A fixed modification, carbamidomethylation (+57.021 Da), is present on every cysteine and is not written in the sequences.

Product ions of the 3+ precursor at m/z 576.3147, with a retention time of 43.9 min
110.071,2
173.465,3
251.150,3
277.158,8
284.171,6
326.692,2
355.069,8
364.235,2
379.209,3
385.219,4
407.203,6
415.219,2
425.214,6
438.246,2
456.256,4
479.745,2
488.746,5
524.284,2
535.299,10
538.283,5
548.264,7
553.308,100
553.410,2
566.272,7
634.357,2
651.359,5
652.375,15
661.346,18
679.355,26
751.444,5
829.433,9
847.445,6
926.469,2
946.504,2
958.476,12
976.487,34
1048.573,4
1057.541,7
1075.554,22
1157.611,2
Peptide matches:
1. EWLHLPAEVVPATHK (0.99)
Precursor mass error: +1.2 ppm
Intensity explained: 92%
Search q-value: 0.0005
Residues the ladder does not order: E1-H4, P6-A7, H14-K15
Peak assignments:
284.171  y2+
385.219  y3+
456.256  y4+
553.308  y5+
277.158  y5++
652.375  y6+
326.692  y6++
751.444  y7+
1048.573  y10+
566.272  b4+
679.355  b5+
847.445  b7+
976.487  b8+
488.746  b8++
1075.554  b9+
538.283  b9++
438.246  y4-H2O+
535.299  y5-H2O+
548.264  b4-H2O+
661.346  b5-H2O+
829.433  b7-H2O+
415.219  b7-H2O++
958.476  b8-H2O+
479.745  b8-H2O++
1057.541  b9-H2O+
651.359  a5+
251.150  int LH
364.235  int LHL
407.203  int PATH
110.071  Imm-H

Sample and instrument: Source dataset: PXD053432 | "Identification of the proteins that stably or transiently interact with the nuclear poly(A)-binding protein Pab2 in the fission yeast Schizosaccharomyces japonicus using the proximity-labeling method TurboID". Sample source (organism): Schizosaccharomyces japonicus. Recorded for this sample: material: vegetative cells; genotype: parental strain (untagged); treatment: no bait (parental control); extract: streptavidin enrichment of biotinylated proteins. Digestion of the proteins employed trypsin. Acquired on Orbitrap Fusion with HCD.